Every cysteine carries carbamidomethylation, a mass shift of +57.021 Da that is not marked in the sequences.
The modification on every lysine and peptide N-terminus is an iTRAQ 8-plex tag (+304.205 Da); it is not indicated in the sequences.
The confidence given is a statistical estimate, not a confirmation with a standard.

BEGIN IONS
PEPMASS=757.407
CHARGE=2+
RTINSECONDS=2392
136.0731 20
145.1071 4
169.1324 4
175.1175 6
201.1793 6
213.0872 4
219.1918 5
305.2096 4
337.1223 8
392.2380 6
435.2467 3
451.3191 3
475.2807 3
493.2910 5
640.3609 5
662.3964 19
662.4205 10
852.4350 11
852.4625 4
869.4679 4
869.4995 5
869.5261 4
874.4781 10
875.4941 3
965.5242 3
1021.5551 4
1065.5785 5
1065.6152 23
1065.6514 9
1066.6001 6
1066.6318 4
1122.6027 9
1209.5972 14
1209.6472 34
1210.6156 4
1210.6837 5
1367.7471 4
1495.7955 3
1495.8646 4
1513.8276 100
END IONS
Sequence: STFPDLLNFR (about even); or STFPDLINFR (about even)
The sequence fits with Ile and with Leu.
Peaks accounted for under the best match: 175.12 is y1, 305.21 is tag ion, 392.24 is b1, 475.28 is b2-H2O, 493.29 is b2, 640.36 is b3, 662.40 is y5, 852.44 is b5, 874.48 is y7, 965.52 is b6, 1021.56 is y8, 1122.60 is y9, 1513.83 is precursor

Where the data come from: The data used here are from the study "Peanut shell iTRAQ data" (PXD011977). Source organism: Arachis hypogaea. Recorded for this sample: run type: fraction series; material: shell; extract: high-pH reversed-phase peptide fraction; itraq channels: mixed treatment conditions. Proteins were digested with trypsin. MS/MS acquired on TripleTOF 5600.